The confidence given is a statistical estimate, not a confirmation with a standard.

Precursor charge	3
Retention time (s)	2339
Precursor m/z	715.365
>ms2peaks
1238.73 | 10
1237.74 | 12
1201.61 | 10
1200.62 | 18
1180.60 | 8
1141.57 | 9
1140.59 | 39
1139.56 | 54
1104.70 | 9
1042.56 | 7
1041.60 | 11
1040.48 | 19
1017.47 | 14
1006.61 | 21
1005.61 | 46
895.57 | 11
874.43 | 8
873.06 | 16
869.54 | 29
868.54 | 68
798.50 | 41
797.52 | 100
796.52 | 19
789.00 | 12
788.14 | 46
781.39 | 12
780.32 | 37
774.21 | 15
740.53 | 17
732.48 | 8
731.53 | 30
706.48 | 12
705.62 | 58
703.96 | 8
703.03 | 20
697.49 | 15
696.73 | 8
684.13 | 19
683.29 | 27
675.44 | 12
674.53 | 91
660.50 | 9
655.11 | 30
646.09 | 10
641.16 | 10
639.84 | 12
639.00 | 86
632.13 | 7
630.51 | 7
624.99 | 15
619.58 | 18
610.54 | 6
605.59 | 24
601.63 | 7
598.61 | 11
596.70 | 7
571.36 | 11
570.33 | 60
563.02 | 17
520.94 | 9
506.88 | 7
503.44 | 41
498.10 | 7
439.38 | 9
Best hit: RGMTGYNPYVHAGGIPLGQR (0.99)
Monoisotopic mass: 2143.0745 Da; Backbone bonds with an ion: 9 of 19; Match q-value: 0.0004
Peak identities: b8++ (439.38); y10++ (503.44); b9++ (520.94); y5 (570.33); y5 iso1 (571.36); b11++ (639.00); b12++ (674.53); b13++ (703.03); b14++ (731.53); y7 (740.53); b7 (780.32); b7 iso1 (781.39); b15++ (788.14); y8 (797.52); y8 iso1 (798.50); y9 (868.54); y9 iso1 (869.54); y10 (1005.61); y10 iso1 (1006.61); b9 (1040.48); b9 iso1 (1041.60); y11 (1104.70); b10 (1139.56); b10 iso1 (1140.59)

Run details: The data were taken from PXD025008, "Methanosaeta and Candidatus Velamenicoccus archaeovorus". Digestion: trypsin. Fragment spectra were generated by CID and measured on LTQ Orbitrap Velos. Fragment m/z values are accurate only to about 0.5.